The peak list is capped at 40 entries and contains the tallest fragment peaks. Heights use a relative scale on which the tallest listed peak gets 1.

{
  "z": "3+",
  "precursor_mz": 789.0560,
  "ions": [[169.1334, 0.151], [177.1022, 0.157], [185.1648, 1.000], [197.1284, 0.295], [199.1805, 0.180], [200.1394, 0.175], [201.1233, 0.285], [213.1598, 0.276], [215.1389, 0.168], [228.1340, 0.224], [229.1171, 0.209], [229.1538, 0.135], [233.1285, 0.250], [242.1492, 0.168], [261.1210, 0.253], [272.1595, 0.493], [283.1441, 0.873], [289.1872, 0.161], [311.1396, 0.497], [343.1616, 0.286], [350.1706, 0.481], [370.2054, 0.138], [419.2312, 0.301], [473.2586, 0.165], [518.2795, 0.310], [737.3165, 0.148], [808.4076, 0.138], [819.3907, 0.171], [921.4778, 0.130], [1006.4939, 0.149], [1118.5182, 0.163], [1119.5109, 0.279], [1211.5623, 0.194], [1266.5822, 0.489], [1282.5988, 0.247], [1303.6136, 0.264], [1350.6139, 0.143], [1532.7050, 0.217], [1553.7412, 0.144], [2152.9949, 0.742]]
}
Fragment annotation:
289.1872: y3+ +AAK
1118.5182: y10+
1553.7412: y14+
2152.9949: y19+
213.1598: b2+ +LV
200.1394: y2-H2O+
201.1233: y2-NH3+
272.1595: y3-NH3+
185.1648: a2+
370.2054: QQL internal
Top hit: LVDDQQLHLNAEDIEN(deam)LDAAK
P(correct): 0.30

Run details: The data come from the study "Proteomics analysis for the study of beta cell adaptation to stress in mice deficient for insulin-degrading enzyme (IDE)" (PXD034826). Species of origin: Mus musculus. Digestion protease: trypsin. What were the spectra measured on? timsTOF. Where isotope peaks gave a fragment's charge, it was converted to its singly charged m/z.